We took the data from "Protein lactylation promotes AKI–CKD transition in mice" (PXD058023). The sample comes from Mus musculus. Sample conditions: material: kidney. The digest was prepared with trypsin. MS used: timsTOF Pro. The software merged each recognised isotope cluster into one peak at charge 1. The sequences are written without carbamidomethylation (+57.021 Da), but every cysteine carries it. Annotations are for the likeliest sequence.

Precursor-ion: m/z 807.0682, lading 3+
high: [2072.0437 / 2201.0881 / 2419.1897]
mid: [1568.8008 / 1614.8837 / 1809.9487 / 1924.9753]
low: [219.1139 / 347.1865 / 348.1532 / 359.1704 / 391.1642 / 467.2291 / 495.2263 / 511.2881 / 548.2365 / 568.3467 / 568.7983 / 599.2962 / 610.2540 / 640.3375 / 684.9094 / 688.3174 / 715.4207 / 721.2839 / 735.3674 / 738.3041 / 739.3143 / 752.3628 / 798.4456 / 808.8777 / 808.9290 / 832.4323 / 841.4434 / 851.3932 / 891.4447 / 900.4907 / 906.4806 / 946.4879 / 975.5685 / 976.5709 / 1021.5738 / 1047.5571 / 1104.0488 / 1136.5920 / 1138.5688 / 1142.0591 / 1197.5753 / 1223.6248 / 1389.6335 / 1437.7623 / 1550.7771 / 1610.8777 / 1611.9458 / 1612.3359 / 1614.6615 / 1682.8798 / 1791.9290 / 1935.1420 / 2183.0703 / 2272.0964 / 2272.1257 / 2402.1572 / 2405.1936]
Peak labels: 219.1139 -> b2+; 348.1532 -> b3+; 391.1642 -> int FDQ; 467.2291 -> a4+; 495.2263 -> b4+; 511.2881 -> y9++; 548.2365 -> int MK[+86.0368]SD; 568.7983 -> y10++; 610.2540 -> b5+; 721.2839 -> b6-NH3+; 738.3041 -> b6+; 832.4323 -> y14-H2O++; 841.4434 -> y14++; 851.3932 -> b7+; 1021.5738 -> y9+; 1136.5920 -> y10+; 1223.6248 -> y11+; 1437.7623 -> y12+; 1550.7771 -> y13-H2O+; 1568.8008 -> y13+; 1791.9290 -> y15-H2O+; 1809.9487 -> y15+; 1924.9753 -> y16+; 2072.0437 -> y17+; 2183.0703 -> y18-H2O+; 2201.0881 -> y18+; 2272.1257 -> y19+; 2419.1897 -> precursor+
Sequence: FAEFDQIMK[+86.0368]SDPDHLAELVK
Certainty: fairly confident, 90%
Calculated monoisotopic mass: 2418.1777 Da | Precursor error: +2.1 ppm | Bonds covered: 11 of 19 | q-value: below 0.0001 | Organism: Mus musculus | Precursor neutral mass: 2418.183 Da